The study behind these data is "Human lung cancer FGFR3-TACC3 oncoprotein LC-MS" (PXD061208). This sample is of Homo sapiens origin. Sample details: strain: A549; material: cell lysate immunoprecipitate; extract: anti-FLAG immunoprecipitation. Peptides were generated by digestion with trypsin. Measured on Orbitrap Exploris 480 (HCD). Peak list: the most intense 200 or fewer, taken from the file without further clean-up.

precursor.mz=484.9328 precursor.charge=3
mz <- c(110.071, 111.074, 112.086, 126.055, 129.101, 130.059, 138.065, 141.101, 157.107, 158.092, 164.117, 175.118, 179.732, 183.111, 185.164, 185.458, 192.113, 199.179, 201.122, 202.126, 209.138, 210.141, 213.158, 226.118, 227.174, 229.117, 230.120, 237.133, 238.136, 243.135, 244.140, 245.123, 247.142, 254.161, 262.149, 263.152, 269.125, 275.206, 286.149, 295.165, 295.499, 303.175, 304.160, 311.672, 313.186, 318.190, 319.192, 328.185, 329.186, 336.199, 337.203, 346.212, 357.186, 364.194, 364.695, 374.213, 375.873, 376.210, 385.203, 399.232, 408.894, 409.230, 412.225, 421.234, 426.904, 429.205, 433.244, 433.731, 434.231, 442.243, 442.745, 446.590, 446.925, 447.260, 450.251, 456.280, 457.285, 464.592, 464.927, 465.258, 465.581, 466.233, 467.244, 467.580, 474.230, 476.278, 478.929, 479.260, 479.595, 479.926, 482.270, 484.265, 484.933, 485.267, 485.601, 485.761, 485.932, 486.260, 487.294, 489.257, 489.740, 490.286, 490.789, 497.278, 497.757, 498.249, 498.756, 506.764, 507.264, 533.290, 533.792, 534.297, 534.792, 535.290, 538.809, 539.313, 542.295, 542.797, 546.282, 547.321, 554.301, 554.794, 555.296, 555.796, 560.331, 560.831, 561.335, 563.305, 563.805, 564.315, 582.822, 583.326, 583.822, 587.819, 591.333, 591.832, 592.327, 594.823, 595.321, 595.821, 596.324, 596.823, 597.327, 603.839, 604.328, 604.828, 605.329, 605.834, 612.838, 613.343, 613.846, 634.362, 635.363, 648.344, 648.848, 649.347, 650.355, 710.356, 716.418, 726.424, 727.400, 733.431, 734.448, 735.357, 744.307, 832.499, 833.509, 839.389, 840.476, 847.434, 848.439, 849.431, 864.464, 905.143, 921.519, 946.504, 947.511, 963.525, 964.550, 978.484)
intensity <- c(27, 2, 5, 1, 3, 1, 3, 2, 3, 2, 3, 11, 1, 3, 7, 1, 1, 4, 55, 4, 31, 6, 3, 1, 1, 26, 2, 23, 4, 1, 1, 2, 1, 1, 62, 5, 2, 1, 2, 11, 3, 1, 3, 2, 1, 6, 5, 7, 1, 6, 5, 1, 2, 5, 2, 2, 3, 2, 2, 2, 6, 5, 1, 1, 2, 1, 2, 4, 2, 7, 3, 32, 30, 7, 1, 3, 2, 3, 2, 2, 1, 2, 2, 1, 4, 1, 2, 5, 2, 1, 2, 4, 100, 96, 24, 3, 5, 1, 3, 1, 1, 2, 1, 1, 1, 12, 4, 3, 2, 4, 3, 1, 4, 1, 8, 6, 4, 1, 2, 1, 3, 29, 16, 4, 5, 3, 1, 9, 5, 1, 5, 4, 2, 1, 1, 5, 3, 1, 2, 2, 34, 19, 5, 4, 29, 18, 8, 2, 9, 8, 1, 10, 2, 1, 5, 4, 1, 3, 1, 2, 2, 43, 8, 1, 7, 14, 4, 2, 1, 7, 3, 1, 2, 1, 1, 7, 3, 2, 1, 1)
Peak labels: y(1) at 175.12, y(2) at 262.15, y(4) at 474.23, y(6)^2 at 364.19, y(7)^2 at 442.24, y(8)^2 at 506.76, y(9)^2 at 563.31, y(9)^3 at 375.87, y(10)^2 at 612.84, y(10)^3 at 408.89, y(11)^3 at 446.59, b(2) at 229.12, b(3) at 328.19, b(8)^2 at 490.29, b(9)^2 at 538.81, b(10)^2 at 596.32, y(1)-H2O at 157.11, y(1)-NH3 at 158.09, y(2)-H2O at 244.14, y(2)-NH3 at 245.12, y(6)-NH3 at 710.36, y(7)-H2O^2 at 433.24, y(7)-NH3^2 at 433.73, y(8)-H2O^2 at 497.76, y(8)-NH3^2 at 498.25, y(9)-H2O^2 at 554.30, y(9)-NH3^2 at 554.79, y(10)-H2O^2 at 603.84, y(10)-NH3^2 at 604.33, b(10)-NH3^2 at 587.82, a(2) at 201.12, precursor-H2O^3 at 478.93, precursor-NH3^3 at 479.26, precursor^3 at 484.93, LV-CO internal at 185.16, LV internal at 213.16, IE internal at 243.14, RP internal at 254.16, ER internal at 286.15, IER internal at 399.23, Imm-R-NH3 at 112.09, a(2) 13C at 202.13, b(2) 13C at 230.12, y(2) 13C at 263.15, b(3) 13C at 329.19, y(6)^2 13C at 364.70, y(9)^3 13C at 376.21, y(10)^3 13C at 409.23, y(7)-NH3^2 13C at 434.23, y(7)^2 13C at 442.75, y(11)^3 13C at 446.93, y(11)^3 13C2 at 447.26, precursor-NH3^3 13C at 479.60, precursor-NH3^3 13C2 at 479.93, precursor^3 13C at 485.27, precursor^3 13C2 at 485.60, precursor^3 13C3 at 485.93, b(8)^2 13C at 490.79, y(8)^2 13C at 507.26, b(9)^2 13C at 539.31, y(9)-NH3^2 13C at 555.30, y(9)-NH3^2 13C2 at 555.80, y(9)^2 13C at 563.81, b(10)^2 13C at 596.82, b(10)^2 13C2 at 597.33, y(10)-NH3^2 13C at 604.83, y(10)-NH3^2 13C2 at 605.33, y(10)-NH3^2 13C3 at 605.83, y(10)^2 13C at 613.34, y(10)^2 13C2 at 613.85
ID: DLVIERPRPDSR, 99%
Mods: none; Backbone bonds with an ion: 10 of 11; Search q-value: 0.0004; From protein: Protein PRRC2C (PRRC2C, Q9Y520); Position in protein: 1145-1156; Organism: Homo sapiens; Stretches of unproven order: P7-R8